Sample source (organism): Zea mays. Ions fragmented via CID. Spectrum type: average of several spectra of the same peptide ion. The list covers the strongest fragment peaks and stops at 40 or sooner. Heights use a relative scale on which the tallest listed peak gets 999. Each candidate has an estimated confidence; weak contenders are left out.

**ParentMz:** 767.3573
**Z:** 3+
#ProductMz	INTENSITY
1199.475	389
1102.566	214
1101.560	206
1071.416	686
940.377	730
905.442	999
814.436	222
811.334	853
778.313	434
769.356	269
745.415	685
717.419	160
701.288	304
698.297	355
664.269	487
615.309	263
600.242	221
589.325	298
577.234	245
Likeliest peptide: LALYQGVC(+57.02)PVQMEFSDDAEK, very likely
Modifications: carbamidomethylation on C8 | Cleavages seen: 9 of 19 | Stretches of unproven order: L1-Q5, G6-V7, P9-V10, D16-K20
Annotated peaks: 577.234 (y5+); 589.325 (b5+); 600.242 (y10++); 664.269 (y6+); 698.297 (y12++); 717.419 (a7+); 745.415 (b7+); 778.313 (y13++); 811.334 (y7+); 905.442 (b8+); 940.377 (y8+); 1071.416 (y9+); 1101.560 (b10+); 1102.566 (b10+ isotope); 1199.475 (y10+)